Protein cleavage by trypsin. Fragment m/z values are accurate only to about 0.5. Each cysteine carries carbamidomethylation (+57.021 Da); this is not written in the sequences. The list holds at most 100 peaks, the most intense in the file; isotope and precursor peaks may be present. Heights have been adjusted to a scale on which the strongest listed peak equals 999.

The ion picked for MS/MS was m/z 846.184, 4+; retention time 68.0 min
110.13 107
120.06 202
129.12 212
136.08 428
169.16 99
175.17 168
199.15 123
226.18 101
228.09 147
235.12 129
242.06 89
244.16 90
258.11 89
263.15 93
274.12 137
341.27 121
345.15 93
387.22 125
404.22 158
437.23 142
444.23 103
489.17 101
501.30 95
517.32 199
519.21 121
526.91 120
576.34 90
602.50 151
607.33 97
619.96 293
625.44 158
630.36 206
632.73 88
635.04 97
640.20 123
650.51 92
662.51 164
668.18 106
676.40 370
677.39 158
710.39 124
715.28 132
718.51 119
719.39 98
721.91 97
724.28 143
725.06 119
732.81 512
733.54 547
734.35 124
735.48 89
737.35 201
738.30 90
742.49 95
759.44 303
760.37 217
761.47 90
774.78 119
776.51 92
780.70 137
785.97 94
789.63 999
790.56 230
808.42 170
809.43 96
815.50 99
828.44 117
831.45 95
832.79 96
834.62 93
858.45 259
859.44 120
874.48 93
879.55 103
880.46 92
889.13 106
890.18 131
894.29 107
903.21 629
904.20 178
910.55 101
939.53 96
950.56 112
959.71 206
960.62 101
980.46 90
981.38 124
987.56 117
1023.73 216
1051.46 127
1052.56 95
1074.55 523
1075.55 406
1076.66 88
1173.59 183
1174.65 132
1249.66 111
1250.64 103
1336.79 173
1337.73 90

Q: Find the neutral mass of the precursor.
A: Subtract 1.00728 from the m/z and multiply the result by 4: 3380.707 Da.

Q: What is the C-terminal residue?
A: Arginine [R].

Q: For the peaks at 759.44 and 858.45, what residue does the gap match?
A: The separation is 99.01, consistent with valine (V) at residue mass 99.07.

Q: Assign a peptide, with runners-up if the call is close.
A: CPSSSGKPNHADILLINLQYVSEVEIINDR [very high, 99%]

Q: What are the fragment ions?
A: 175.17: y_1 | 404.22: y_3 | 517.32: y_4 | 630.36: y_5 | 759.44: y_6 | 858.45: y_7 | 987.56: y_8 | 1074.55: y_9 | 1173.59: y_10 | 1336.79: y_11 | 258.11: b_2 | 345.15: b_3 | 519.21: b_5 | 619.96: b_12 2+ | 676.40: b_13 2+ | 789.63: b_15 2+ | 1023.73: b_19 2+ | 387.22: y_3-NH3 | 526.91: b_10 2+ or b_15 3+ | 732.81: b_14 2+ or y_12 2+ | 903.21: y_15 2+ or b_17 2+ | 959.71: y_16 2+ or b_18 2+ | 110.13: imm H | 136.08: imm Y | 859.44: y_7 isotope | 1075.55: y_9 isotope | 1174.65: y_10 isotope | 1337.73: y_11 isotope

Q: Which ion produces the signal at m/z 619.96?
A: The annotation at m/z 619.96 is b_12 2+, which stands for the first 12 residues (CPSSSGKPNHAD), charge 2+.

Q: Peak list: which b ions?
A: b2, b3, b5, b12, b13, b15 and b19.